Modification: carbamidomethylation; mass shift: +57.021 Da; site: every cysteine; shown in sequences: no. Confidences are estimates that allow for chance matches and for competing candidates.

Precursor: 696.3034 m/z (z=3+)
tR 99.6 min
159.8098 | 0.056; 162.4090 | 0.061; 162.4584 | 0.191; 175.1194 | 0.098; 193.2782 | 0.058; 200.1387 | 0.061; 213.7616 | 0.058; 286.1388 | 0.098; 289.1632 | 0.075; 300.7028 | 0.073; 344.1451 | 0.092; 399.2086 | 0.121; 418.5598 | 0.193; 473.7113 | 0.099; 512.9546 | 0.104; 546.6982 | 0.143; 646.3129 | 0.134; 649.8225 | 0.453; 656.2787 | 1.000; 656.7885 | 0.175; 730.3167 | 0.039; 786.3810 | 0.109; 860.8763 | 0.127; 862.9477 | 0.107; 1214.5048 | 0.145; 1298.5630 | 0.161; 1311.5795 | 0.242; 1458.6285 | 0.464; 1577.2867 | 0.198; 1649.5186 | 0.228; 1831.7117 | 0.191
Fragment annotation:
m/z 175.12: y1
m/z 286.14: b3
m/z 344.15: int(LDD)
m/z 399.21: y3
m/z 656.28: y11++
m/z 1214.50: y10
m/z 1311.58: y11
m/z 1458.63: y12
Proposed peptide: DGLDDLFPNDEDDQVSHR (0.90)
Mods: none
Monoisotopic mass: 2085.8876 Da
Precursor mass error: +0.4 ppm
Intensity explained: 42%
From protein: Kinesin light chain (LOC113039736, A0A6P6J0L1)
Position in protein: 170-187
Measured neutral mass: 2085.888 Da

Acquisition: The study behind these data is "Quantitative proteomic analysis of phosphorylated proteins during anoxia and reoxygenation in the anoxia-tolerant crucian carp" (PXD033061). The sample was obtained from Carassius carassius. Conditions of this sample: material: brain; extract: phosphopeptides (TiO2 enrichment). Protein cleavage by trypsin. For these measurements the instrument was Q Exactive.